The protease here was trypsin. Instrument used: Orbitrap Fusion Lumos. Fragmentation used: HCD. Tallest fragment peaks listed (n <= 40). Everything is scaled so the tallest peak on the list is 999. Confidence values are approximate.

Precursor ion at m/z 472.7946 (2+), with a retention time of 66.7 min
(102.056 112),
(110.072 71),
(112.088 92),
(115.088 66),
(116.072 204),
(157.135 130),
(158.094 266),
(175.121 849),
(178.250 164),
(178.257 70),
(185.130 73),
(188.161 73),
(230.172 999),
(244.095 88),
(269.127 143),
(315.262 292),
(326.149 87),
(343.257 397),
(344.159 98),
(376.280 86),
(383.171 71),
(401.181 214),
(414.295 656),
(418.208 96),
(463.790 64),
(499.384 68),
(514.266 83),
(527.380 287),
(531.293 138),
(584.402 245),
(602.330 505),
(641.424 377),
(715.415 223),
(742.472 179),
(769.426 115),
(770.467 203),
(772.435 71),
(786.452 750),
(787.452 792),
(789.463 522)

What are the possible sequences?
#1 (tmt)-IALGGER [0.99]

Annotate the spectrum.
230.172 (intact tag), 175.121 (y(1)), 414.295 (b(2)), 602.330 (y(6)), 343.257 (b(1)), 641.424 (b(5)), 315.262 (a(1)), 527.380 (b(3)), 158.094 (y(1)-NH3), 584.402 (b(4)), 401.181 (y(4)-NH3), 770.467 (b(6)), 742.472 (a(6)), 531.293 (y(5)), 157.135 (int AL-CO), 102.056 (immonium E), 344.159 (y(3)-NH3), 418.208 (y(4)), 112.088 (immonium R-NH3), 244.095 (int GGE), 514.266 (y(5)-NH3), 185.130 (int AL), 499.384 (a(3)), 463.790 (prec-H2O++)